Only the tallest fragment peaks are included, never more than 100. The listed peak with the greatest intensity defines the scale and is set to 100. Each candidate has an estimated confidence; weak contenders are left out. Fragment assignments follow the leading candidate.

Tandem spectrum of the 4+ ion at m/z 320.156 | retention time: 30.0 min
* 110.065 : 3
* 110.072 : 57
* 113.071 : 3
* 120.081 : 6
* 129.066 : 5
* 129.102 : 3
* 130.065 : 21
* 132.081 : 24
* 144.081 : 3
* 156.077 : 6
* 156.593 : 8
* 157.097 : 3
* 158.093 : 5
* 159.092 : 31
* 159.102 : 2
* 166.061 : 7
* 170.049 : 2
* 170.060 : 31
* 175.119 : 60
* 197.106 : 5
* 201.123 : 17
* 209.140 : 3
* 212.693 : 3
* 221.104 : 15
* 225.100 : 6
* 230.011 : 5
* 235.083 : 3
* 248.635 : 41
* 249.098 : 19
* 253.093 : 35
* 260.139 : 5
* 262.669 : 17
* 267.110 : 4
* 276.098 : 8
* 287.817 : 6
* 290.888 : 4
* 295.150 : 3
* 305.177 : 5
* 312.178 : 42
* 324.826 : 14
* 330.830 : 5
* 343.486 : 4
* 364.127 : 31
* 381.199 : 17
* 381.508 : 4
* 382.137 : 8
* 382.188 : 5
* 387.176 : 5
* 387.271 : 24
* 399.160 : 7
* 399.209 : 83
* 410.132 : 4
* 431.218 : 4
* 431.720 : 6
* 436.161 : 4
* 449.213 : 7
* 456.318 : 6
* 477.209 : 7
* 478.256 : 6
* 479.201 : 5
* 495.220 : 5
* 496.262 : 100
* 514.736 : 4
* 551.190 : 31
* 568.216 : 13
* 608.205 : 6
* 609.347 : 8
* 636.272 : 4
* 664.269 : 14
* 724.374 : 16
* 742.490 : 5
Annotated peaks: 175.119 [y1 +R], 312.178 [y2 +H], 156.593 [y2(2+)], 399.209 [y3 +S], 496.262 [y4 +P], 248.635 [y4(2+)], 609.347 [y5 +L], 305.177 [y5(2+)], 724.374 [y6 +D], 431.218 [y7(2+) +H], 287.817 [y7(3+)], 330.830 [y8(3+) +E], 158.093 [y1-NH3], 295.150 [y2-NH3], 381.199 [y3-H2O], 382.188 [y3-NH3], 478.256 [y4-H2O], 260.139 [a2], 225.100 [SH internal], 249.098 [EH-H2O internal], 253.093 [HD internal], 267.110 [EH internal], 364.127 [EHD-H2O internal], 382.137 [EHD internal], 495.220 [EHDL internal], 568.216 [WEHD internal], 110.072 [imm(H)], 159.092 [imm(W)], 157.097 [y2(2+) M+1]
Candidate: TWEHDLPSHR
Estimated probability: 99%
Share of listed intensity explained: 64%
Source protein: Interferon-inducible GTPase 5 (IRGC, Q6NXR0)
Taxon: Homo sapiens

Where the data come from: The sample derives from Homo sapiens. Dissociation method: HCD.